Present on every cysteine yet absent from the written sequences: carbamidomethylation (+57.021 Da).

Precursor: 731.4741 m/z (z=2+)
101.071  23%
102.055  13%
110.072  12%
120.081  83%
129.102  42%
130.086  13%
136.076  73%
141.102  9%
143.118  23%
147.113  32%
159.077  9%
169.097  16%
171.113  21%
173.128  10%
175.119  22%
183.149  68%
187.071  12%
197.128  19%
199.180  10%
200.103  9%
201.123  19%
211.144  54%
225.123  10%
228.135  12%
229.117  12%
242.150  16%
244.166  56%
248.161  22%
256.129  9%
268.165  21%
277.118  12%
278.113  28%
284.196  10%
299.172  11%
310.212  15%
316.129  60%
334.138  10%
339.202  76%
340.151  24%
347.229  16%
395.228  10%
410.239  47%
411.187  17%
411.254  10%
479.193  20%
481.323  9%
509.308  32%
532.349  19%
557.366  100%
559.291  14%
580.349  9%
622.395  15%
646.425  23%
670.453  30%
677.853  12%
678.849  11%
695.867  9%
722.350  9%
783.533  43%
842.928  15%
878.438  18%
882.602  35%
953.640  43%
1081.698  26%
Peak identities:
y1	147.113
y2	248.161
y3	347.229
y5	557.366
y6	670.453
y7	783.533
y8	882.602
y9	953.640
y10	1081.698
y12(2+)	646.425
b2	171.113
b3	268.165
b5	509.308
b6	580.349
y1-18	129.102
y1-17	130.086
y10-18(2+)	532.349
a2	143.118
internal-AVI	284.196
internal-QAV	299.172
internal-PIV	310.212
internal-PLQ	339.202
internal-APLQ	410.239
internal-PLQAVI	622.395
imm(Q)	101.071
Putative IDs: {"VAPLQAVIIPIVTK": "99%"}
Formula: C70H124N16O17 | Theoretical neutral mass: 1460.9330 Da | Mass error: +0.4 ppm | Intensity explained: 47% | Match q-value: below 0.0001 | From protein: proline--tRNA ligase (Esi_0005_0252, D8LNW5) | Position in protein: 692-705 | Residues the ladder does not order: V1-A2, P10-I11

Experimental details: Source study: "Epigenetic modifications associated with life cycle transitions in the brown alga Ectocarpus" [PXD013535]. Organism(s): Ectocarpus siliculosus. Sample conditions: strain: Ec32; material: histones from isolated nuclei; extract: acid-extracted histones, SDS-PAGE gel band, protease digest. The digestion used trypsin. Instrument: Q Exactive HF-X; fragmentation: HCD.